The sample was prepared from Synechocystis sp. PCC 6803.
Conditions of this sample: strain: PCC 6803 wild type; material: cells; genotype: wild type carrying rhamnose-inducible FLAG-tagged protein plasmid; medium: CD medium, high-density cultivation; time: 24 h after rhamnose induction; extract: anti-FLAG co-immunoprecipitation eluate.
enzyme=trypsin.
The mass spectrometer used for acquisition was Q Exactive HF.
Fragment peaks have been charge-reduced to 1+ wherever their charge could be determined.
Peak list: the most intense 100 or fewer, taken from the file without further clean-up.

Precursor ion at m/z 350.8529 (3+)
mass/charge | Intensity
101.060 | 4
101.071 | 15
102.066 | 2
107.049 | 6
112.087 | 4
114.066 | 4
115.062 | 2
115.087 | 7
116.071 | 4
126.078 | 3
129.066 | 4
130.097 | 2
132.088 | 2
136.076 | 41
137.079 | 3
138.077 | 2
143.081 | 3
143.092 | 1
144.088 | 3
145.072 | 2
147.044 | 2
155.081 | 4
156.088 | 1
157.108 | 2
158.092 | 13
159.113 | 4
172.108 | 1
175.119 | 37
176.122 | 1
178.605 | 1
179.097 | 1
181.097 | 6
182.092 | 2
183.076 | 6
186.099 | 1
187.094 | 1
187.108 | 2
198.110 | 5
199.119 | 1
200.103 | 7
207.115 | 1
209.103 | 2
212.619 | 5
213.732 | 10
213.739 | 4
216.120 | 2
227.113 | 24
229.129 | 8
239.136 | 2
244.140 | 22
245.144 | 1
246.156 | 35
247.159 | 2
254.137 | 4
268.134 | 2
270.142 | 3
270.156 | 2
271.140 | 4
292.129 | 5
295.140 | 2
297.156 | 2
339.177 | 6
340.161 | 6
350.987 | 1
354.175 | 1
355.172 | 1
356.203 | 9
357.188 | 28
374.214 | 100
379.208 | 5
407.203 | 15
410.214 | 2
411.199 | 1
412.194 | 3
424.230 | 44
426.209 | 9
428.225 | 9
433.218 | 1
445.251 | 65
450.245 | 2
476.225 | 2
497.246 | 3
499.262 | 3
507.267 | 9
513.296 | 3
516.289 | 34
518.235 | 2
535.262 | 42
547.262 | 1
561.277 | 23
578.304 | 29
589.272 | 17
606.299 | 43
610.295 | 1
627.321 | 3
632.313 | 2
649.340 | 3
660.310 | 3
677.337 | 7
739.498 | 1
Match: SRYQAAQAR (0.99)
PTMs: none | Molecular formula: C43H71N17O14 | Precursor error: +0.2 ppm | Explained intensity: 75% | Bonds covered: 7 of 8 | Measured neutral mass: 1049.537 Da | Order not shown by the fragments: S1-R2
Annotation: 101.071 Q immonium, 112.087 R-NH3 immonium, 115.087 AA-CO internal, 136.076 Y immonium, 137.079 Y immonium isotope, 143.081 AA internal, 157.108 y1-H2O, 158.092 y1-NH3, 172.108 QA-CO internal, 175.119 y1, 176.122 y1 isotope, 179.097 y3-NH3^2+, 200.103 QA internal, 227.113 b2-NH3, 229.129 y2-NH3, 244.140 b2, 245.144 b2 isotope, 246.156 y2, 247.159 y2 isotope, 268.134 b4^2+, 271.140 QAA internal, 292.129 YQ internal, 295.140 b5-NH3^2+, 356.203 y3-H2O, 357.188 y3-NH3, 374.214 y3, 379.208 a3, 407.203 b3, 428.225 y4-NH3, 445.251 y4, 499.262 y5-NH3, 507.267 a4, 516.289 y5, 518.235 b4-NH3, 535.262 b4, 578.304 a5, 589.272 b5-NH3, 606.299 b5, 627.321 y6-NH3, 649.340 a6, 660.310 b6-NH3, 677.337 b6